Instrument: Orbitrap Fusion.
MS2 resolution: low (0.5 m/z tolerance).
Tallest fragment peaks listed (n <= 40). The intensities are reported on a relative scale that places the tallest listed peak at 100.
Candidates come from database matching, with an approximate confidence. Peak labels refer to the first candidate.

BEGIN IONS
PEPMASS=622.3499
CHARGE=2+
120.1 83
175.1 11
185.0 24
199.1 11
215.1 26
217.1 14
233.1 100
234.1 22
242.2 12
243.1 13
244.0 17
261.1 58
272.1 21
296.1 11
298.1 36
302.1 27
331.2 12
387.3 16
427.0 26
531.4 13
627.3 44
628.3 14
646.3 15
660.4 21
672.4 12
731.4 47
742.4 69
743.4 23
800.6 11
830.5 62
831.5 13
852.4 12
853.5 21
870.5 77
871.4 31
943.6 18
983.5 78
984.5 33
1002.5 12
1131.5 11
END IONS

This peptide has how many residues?
Number of residues: 10.

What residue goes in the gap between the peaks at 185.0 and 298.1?
The match is leucine or isoleucine (L/I): gap 113.1, residue mass 113.1.

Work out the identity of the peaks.
185.0 -> y1, 298.1 -> y2, 627.3 -> y5, 742.4 -> y6, 870.5 -> y7, 983.5 -> y8, 261.1 -> b2, 852.4 -> y7-18, 853.5 -> y7-17, 243.1 -> b2-18, 233.1 -> a2, 628.3 -> y5 isotope, 743.4 -> y6 isotope, 871.4 -> y7 isotope, 984.5 -> y8 isotope

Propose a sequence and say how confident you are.
FLLQDTVELR(+10) (confidence 0.99)

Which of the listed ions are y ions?
y1, y2, y5, y6, y7 and y8.

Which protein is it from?
Eukaryotic translation initiation factor 4 gamma 2 (EIF4G2, P78344), residues 296 to 305.